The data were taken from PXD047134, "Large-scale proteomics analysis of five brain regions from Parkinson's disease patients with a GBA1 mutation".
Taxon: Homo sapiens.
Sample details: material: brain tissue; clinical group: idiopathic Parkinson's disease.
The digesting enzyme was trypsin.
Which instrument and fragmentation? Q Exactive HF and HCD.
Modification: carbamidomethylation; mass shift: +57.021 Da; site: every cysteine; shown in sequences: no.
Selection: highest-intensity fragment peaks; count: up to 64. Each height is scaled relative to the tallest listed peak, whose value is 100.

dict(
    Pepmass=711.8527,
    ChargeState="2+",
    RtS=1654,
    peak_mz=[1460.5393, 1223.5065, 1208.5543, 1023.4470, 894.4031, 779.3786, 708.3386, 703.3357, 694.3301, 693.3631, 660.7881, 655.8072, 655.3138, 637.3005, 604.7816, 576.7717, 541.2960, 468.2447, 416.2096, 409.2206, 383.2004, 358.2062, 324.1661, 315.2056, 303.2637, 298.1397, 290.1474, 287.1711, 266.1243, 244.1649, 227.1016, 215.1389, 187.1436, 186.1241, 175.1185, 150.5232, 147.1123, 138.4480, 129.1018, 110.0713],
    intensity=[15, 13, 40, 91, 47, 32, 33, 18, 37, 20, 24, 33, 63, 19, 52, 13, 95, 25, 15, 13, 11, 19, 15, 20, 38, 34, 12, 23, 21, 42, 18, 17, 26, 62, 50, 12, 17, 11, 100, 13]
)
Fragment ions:
| m/z | ion |
|---|---|
| 175.1185 | y1 |
| 409.2206 | y3 |
| 637.3005 | y5 |
| 708.3386 | y6 |
| 779.3786 | y7 |
| 894.4031 | y8 |
| 1023.4470 | y9 |
| 1208.5543 | y11 |
| 604.7816 | y11^2+ |
| 655.3138 | y12^2+ |
| 215.1389 | b2 |
| 187.1436 | a2 |
| 244.1649 | a3 |
| 703.3357 | parent-17^2+ |
| 186.1241 | internal-GK |
| 287.1711 | internal-TGK |
| 416.2096 | internal-TGKE |
Leading candidate: ITGKEDAANNYAR
Confidence: confident
Modified residues: none
Molecular formula: C59H95N19O22
Share of listed intensity explained: 51%
Measured neutral mass: 1421.691 Da
Termini: one end was not made by the enzyme